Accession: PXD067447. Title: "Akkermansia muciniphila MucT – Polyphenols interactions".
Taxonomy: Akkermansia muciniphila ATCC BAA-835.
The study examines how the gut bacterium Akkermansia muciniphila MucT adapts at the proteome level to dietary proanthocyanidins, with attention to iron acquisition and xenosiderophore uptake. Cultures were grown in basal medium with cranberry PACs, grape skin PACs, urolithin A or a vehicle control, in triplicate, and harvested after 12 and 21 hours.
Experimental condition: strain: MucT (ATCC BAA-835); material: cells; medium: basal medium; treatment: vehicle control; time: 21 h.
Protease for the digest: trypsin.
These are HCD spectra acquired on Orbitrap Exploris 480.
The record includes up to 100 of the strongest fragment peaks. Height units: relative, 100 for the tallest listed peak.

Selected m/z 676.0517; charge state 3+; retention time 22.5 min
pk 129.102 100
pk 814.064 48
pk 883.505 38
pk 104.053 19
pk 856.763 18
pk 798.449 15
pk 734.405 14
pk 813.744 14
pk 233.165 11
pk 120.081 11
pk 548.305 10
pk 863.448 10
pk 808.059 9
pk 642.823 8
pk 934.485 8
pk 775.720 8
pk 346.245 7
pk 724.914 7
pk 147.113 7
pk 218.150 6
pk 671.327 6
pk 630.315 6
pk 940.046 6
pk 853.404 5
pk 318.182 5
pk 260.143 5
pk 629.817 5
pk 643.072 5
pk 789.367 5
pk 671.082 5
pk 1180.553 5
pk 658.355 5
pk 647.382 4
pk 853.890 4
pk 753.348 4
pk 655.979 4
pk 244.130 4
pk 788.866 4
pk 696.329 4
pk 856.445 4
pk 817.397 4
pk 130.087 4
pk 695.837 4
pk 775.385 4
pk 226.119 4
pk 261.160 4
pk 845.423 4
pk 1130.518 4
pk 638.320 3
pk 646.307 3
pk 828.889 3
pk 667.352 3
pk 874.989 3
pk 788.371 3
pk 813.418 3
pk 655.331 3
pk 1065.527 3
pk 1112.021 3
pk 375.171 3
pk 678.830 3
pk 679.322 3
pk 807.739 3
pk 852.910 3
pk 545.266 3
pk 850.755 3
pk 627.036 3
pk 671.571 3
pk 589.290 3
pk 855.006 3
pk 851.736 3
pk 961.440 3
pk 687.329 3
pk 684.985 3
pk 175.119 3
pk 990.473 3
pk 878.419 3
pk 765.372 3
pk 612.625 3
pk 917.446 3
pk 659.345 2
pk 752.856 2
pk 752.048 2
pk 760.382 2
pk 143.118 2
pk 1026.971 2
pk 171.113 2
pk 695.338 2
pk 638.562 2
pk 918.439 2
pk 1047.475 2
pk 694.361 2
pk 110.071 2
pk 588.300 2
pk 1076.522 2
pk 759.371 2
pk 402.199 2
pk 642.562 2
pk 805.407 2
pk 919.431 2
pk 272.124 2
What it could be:
#1 FLGLFGIRPSKNNKHAAR | fairly confident
Modifications: none; Chemical formula: C92H148N30O22; Calculated mass: 2025.1384 Da; Mass error: -2.6 ppm; Cleavages seen: 6 of 17; Source protein: RNP-1 like RNA-binding protein (Amuc_0967, B2UQR4); Species: Akkermansia muciniphila
Annotation: imm H 110.071, imm F 120.081, y(1) 175.119, a(2) 233.165, b(2) 261.160, b(3) 318.182, y(17)+++ 627.036, y(13)++ 724.914, y(14)++ 798.449, y(16)-NH3++ 874.989, y(16)++ 883.505, y(17)++ 940.046